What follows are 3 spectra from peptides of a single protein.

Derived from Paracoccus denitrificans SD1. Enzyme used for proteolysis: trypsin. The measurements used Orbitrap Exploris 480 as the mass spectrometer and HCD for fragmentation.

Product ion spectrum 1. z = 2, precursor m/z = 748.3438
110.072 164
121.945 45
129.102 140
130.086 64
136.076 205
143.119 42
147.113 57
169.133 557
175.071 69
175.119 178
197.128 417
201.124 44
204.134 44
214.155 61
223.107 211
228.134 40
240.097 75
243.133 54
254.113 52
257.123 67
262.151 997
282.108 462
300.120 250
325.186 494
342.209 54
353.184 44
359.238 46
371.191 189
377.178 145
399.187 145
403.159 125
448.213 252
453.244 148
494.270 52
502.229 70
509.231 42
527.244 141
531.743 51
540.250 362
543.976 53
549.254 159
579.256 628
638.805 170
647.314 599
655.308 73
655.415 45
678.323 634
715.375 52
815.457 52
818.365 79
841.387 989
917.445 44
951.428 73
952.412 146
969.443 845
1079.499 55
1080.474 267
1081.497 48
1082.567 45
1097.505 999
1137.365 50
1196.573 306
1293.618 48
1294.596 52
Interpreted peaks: 175.119 is y1 +R, 262.151 is y2 +S, 377.178 is y3 +D, 448.213 is y4 +A, 579.256 is y5 +M, 678.323 is y6 +V, 841.387 is y7 +Y, 969.443 is y8 +Q, 1097.505 is y9 +Q, 549.254 is y9^2, 1196.573 is y10 +V, 1293.618 is y11 +P, 647.314 is y11^2, 300.120 is b3 +DSP, 399.187 is b4 +V, 527.244 is b5 +Q, 655.308 is b6 +Q, 818.365 is b7 +Y, 917.445 is b8 +V, 951.428 is y8-18, 952.412 is y8-17, 1079.499 is y9-18, 1080.474 is y9-17, 540.250 is y9-18^2, 638.805 is y11-17^2, 282.108 is b3-18, 509.231 is b5-18, 175.071 is a2, 371.191 is a4, 169.133 is int PV-28, 197.128 is int PV, 228.134 is int VQ, 257.123 is int QQ, 325.186 is int PVQ, 453.244 is int PVQQ, 715.375 is int PVQQYV, 136.076 is imm. Y
Best hit: DSPVQQYVMADSR
Confidence: 99%

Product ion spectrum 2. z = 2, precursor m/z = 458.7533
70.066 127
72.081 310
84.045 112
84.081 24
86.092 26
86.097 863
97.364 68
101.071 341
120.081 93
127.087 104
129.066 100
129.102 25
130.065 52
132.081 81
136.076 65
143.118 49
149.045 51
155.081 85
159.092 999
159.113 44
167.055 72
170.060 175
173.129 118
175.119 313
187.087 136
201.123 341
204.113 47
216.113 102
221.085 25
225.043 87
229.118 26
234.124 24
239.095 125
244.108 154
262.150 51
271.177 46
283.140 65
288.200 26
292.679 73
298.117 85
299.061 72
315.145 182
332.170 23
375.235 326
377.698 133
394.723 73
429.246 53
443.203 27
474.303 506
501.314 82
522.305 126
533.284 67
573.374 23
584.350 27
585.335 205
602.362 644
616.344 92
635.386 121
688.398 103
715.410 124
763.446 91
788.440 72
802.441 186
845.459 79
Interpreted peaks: 175.119 is y1 +R, 288.200 is y2 +I, 375.235 is y3 +S, 474.303 is y4 +V, 602.362 is y5 +Q, 788.440 is y6 +W, 394.723 is y6^2, 845.459 is y7 +G, 129.066 is b2 +AG, 315.145 is b3 +W, 443.203 is b4 +Q, 271.177 is y2-17, 584.350 is y5-18, 585.335 is y5-17, 292.679 is y5-18^2, 101.071 is a2, 173.129 is int SI-28, 201.123 is int SI, 216.113 is int GW-28, 244.108 is int GW, 72.081 is imm. V, 84.045 is imm. Q-17, 86.097 is imm. L/I, 159.092 is imm. W
Best hit: AGWQVSIR
Confidence: 99%
Further peaks fit a co-eluting peptide: GPQIFLSR (2+, m/z 459.26): 155.081 is b2, 262.150 is y2, 283.140 is b3, 522.305 is y4, 635.386 is y5, 763.446 is y6

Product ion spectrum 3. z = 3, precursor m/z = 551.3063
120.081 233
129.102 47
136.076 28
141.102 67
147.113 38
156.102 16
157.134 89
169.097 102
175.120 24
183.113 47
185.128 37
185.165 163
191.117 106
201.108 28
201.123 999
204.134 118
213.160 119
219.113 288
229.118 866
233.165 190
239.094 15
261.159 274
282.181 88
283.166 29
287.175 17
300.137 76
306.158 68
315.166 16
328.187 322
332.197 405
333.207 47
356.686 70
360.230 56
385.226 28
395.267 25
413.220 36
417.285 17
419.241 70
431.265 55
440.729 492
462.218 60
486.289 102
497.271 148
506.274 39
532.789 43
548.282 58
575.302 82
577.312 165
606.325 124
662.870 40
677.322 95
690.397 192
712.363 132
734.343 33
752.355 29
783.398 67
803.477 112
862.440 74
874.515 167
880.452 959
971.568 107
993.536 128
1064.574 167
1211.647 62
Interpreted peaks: 147.113 is y1 +K, 204.134 is y2 +G, 462.218 is y4 +EE, 575.302 is y5 +L, 712.363 is y6 +H, 356.686 is y6^2, 783.398 is y7 +A, 880.452 is y8 +P, 440.729 is y8^2, 993.536 is y9 +L, 497.271 is y9^2, 1064.574 is y10 +A, 532.789 is y10^2, 1211.647 is y11 +F, 606.325 is y11^2, 662.870 is y12^2 +L, 229.118 is b2 +DL, 328.187 is b3 +V, 129.102 is y1-18, 315.166 is y3-18, 862.440 is y8-18, 201.123 is a2, 141.102 is int PA-28, 157.134 is int AL-28, 169.097 is int PA, 185.128 is int AL, 185.165 is int LV-28, 191.117 is int FA-28, 213.160 is int LV, 219.113 is int FA, 233.165 is int LF-28, 261.159 is int LF, 282.181 is int ALP, 332.197 is int LFA, 360.230 is int VLF, 431.265 is int VLFA, 548.282 is int PAHLE, 677.322 is int PAHLEE, 120.081 is imm. F
Best hit: DLVLFALPAHLEEGK
Confidence: 99%
Further peaks fit a co-eluting peptide: MPALIASLMR (2+, m/z 551.81): 175.120 is y1, 300.137 is b3, 306.158 is y2, 413.220 is b4, 419.241 is y3, 506.274 is y4, 577.312 is y5, 690.397 is y6, 803.477 is y7, 874.515 is y8, 971.568 is y9

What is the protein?
Nucleotide-binding protein Pden_2850 (Pden_2850, A1B5Z0).

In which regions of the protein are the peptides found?
DSPVQQYVMADSR (217-229), DLVLFALPAHLEEGK (239-253), AGWQVSIR (283-290).

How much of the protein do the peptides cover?
Coverage = 36/319 residues = 11%.